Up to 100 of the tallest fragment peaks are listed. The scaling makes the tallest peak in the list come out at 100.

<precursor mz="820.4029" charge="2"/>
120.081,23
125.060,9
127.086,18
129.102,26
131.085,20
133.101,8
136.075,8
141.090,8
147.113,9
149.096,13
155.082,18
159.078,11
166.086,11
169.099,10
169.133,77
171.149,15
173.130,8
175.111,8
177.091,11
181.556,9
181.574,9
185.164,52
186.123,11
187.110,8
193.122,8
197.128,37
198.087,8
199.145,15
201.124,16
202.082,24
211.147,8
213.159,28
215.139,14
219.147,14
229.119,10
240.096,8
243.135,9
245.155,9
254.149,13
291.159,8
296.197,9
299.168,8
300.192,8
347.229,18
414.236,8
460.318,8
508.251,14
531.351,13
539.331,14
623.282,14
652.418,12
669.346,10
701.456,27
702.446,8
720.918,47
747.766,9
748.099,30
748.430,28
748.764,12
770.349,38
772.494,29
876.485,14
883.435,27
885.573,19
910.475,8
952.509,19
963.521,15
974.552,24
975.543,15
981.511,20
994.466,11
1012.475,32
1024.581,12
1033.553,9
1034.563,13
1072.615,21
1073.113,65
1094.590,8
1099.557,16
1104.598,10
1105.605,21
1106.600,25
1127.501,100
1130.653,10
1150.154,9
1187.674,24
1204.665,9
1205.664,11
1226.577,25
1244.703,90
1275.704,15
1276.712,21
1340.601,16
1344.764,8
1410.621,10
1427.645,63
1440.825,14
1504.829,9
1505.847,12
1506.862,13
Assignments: 166.086 y1 +F, 508.251 y4 +RGE, 623.282 y5 +D, 770.349 y6 +F, 883.435 y7 +L, 1012.475 y8 +E, 1127.501 y9 +D, 1226.577 y10 +V, 1340.601 y11 +N, 1427.645 y12 +S, 213.159 b2 +VL, 300.192 b3 +S, 414.236 b4 +N, 994.466 y8-H2O, 1410.621 y12-NH3, 185.164 a2, 120.081 imm. F
Best hit: VLSNVDELFDRGEF (very high)
Modifications: none
Molecular formula: C73H110N18O25
Calculated mass: 1638.7890 Da
Error: +1.4 ppm
Matched intensity: 26%
Cleavages seen: 10 of 13
Source protein: Glycogenin-2 (GYG2, O15488)
Position in protein: 140-153
Species: Homo sapiens
Residues the ladder does not order: V1-L2, R11-E13

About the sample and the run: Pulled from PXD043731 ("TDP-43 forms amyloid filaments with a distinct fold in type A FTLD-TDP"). The sample originates from Homo sapiens. Sarkosyl-insoluble, pronase-treated TDP-43 filaments dissolved in HFIP, reduced, alkylated, chymotrypsin-digested, STAGE-tip fractionated; nanoLC C18 (HSS T3) on Orbitrap Eclipse, DDA HCD MS2. Proteolysis was carried out with chymotrypsin. The instrument in this experiment was Orbitrap Eclipse; ions were fragmented by HCD.